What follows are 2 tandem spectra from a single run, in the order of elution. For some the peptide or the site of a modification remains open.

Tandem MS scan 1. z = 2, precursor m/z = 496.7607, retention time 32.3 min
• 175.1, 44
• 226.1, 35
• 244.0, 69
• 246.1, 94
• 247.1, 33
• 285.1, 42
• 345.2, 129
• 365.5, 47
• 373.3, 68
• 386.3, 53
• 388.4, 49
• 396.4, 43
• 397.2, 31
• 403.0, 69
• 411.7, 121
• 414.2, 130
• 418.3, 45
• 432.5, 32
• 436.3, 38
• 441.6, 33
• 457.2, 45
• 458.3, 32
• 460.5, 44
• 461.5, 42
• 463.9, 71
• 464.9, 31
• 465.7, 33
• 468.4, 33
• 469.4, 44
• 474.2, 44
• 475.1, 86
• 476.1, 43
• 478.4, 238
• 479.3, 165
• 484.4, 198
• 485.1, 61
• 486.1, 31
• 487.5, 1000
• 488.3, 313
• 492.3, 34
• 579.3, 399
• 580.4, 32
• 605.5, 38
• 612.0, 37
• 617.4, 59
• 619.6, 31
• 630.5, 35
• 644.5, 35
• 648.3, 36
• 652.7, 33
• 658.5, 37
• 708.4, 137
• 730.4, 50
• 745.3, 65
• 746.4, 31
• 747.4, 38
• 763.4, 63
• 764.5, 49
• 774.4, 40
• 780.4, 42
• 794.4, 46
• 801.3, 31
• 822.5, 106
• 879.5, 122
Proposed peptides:
* LGNESFVAR [confident, 99%]
Cleavages seen: 8 of 8 | Stretches of unproven order: none
Ions assigned: 175.1 y1, 246.1 y2, 345.2 y3, 492.3 y4, 579.3 y5, 708.4 y6, 822.5 y7, 411.7 y7^2, 879.5 y8, 285.1 b3, 414.2 b4, 648.3 b6, 747.4 b7, 730.4 b7-NH3, 801.3 b8-NH3, 487.5 prec-H2O^2, 580.4 y5 iso1

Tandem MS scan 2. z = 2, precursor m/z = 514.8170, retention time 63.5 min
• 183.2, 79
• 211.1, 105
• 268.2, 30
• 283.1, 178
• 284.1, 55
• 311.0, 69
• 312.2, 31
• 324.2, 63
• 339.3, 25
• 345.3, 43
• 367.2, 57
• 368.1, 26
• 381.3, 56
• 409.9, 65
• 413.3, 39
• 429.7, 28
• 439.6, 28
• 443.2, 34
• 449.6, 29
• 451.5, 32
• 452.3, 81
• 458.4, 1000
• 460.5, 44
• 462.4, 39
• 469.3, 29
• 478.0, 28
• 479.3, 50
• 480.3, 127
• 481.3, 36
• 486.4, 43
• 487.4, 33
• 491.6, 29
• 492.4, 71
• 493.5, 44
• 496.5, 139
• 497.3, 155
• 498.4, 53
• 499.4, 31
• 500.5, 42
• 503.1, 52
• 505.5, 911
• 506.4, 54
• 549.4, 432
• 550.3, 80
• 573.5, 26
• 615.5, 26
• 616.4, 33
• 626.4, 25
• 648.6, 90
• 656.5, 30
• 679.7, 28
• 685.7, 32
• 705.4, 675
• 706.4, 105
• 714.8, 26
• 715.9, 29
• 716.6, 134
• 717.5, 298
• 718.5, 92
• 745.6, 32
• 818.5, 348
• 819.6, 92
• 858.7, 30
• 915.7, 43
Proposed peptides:
* LPIGVGFGIR [possible, 50%]
* LPLGVGFGIR [possible, 50%]
Ions assigned under the best match: 345.3 y3, 492.4 y4, 549.4 y5, 648.6 y6, 705.4 y7, 818.5 y8, 915.7 y9, 458.4 y9^2, 211.1 b2, 324.2 b3, 381.3 b4, 480.3 b5, 462.4 b5-H2O, 183.2 a2, 452.3 a5, 656.5 a7, 505.5 prec-H2O^2, 481.3 b5 iso1, 550.3 y5 iso1, 706.4 y7 iso1, 819.6 y8 iso1

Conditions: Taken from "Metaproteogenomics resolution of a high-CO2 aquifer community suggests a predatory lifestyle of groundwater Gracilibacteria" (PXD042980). Metaproteogenomics of a high-CO2 cold-water geyser groundwater community enriched in Gracilibacteria, sampled over a 12-day time series. Groundwater was sequentially filtered onto 0.2-µm and 0.1-µm filters; metaproteomes were measured for a time series of 0.2-µm filters, pooled size fractions and a bulk 0.1-µm filter to infer Gracilibacteria lifestyle from expressed proteins. Recorded for this sample: organism: groundwater microbial community; material: filtered groundwater biomass; setting: high-CO2 cold-water geyser groundwater; extract: SDS protein extract, in-gel tryptic digest. Protease: trypsin. Measured on LTQ Orbitrap Elite (CID). The fragment scans are low resolution (about ±0.5 m/z).